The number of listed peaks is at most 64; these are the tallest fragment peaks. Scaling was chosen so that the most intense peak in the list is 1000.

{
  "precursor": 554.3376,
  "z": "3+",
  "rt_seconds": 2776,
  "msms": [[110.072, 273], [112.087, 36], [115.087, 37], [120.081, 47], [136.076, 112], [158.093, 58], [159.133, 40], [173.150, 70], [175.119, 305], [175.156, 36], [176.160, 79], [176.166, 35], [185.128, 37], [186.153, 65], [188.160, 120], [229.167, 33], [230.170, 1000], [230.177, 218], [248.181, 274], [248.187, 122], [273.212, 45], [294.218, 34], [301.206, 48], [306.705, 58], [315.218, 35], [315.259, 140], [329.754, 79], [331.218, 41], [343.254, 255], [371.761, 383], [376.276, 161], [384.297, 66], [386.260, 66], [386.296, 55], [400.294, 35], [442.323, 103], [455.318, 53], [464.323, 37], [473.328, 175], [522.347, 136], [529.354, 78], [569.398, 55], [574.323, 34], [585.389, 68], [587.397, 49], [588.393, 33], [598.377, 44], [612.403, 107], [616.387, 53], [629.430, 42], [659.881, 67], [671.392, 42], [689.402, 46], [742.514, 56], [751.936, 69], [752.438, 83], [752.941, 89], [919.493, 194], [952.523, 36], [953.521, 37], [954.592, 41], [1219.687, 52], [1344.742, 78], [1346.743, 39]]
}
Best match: (tmt)-LVSSTSDLPK(tmt)R
Estimated confidence: almost certain
Other candidates: none
Chemical formula: C67[13C]8H131N17[15N]2O22; Calculated mass: 1659.9925 Da; Error: -0.9 ppm; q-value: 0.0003; Protein match: Hydroxymethylglutaryl-CoA synthase, mitochondrial (HMGCS2, P54868); Taxon: Homo sapiens; Neutral mass: 1659.991 Da
Peak annotations: 175.119 (y1 +R), 629.430 (y3 +PK(tmt)), 315.218 (y3^2), 742.514 (y4 +L), 371.761 (y4^2), 1219.687 (y9), 659.881 (y10^2 +V), 343.254 (b1 +(tmt)-L), 442.323 (b2 +V), 529.354 (b3 +S), 616.387 (b4 +S), 919.493 (b7 +TSD), 158.093 (y1-NH3), 612.403 (y3-NH3), 306.705 (y3-NH3^2), 598.377 (b4-H2O), 315.259 (a1), 588.393 (a4), 112.087 (imm(R-NH3)), 230.170 (intact tag)

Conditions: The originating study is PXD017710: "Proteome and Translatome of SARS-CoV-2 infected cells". Biological source: Homo sapiens. The sample: run type: fraction series; material: cells; fraction: 6. Protein cleavage by trypsin. The fragmentation method was HCD, and the measurements were made on Q Exactive HF.